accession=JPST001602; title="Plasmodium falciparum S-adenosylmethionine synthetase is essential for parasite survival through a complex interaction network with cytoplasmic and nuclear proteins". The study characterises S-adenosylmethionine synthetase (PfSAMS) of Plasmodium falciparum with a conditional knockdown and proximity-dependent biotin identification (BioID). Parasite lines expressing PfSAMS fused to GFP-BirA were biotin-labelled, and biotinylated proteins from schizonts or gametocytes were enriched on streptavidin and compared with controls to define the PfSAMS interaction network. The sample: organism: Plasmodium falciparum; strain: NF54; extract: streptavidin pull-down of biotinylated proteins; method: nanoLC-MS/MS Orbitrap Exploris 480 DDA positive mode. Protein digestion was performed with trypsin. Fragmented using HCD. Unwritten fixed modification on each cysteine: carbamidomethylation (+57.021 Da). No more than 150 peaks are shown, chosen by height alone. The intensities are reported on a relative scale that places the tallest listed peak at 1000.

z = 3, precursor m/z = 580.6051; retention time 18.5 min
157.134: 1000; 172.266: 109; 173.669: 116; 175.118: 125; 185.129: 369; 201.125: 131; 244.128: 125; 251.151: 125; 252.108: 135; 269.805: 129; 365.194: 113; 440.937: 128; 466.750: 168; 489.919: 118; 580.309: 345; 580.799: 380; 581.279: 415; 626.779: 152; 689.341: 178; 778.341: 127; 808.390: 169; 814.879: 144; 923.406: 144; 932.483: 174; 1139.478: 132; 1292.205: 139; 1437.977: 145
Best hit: ALATMNSQDMASDEKK - high
Chemical formula: C69H118N20O28S2
Monoisotopic mass: 1738.7866 Da
Mass error: +4.0 ppm
Share of listed intensity explained: 35%
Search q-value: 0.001
Measured neutral mass: 1738.793 Da
Peak assignments: 808.390 y7+, 923.406 y8+ +D, 626.779 y11++ +NSQ, 778.341 y14++ +ATM, 185.129 b2+ +AL, 157.134 a2+